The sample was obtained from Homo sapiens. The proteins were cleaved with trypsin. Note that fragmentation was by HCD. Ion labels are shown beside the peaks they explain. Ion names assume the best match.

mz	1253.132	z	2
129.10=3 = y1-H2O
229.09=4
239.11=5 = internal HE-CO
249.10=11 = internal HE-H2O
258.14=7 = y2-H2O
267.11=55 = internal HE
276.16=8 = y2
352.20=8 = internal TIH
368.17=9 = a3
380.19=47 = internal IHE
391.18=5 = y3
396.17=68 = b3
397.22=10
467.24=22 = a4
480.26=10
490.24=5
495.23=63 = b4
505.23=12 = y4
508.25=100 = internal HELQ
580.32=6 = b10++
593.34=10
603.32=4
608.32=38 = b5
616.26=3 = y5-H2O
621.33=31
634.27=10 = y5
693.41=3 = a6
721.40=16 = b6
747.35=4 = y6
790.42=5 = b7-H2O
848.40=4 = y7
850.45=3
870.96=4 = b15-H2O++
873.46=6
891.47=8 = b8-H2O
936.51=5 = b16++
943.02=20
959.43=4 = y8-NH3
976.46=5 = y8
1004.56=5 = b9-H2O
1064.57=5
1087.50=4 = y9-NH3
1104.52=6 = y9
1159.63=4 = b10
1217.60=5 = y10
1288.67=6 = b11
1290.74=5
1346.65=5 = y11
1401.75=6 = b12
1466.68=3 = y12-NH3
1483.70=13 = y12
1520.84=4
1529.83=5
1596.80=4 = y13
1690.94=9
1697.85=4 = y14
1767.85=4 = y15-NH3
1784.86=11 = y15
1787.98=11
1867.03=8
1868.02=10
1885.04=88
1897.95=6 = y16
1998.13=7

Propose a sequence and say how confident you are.
1. (pyro)-QFHVLLSTIHELQQTLENDEK [99%]

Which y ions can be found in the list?
y2, y3, y4, y5, y6, y7, y8, y9, y10, y11, y12, y13, y14, y15 and y16.

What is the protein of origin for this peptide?
THO complex subunit 7 (THOC7, Q6I9Y2), residues 166 to 186.

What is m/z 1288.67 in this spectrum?
You are looking at b11 at m/z 1288.67, which corresponds to the first 11 residues (QFHVLLSTIHE), charge 1+.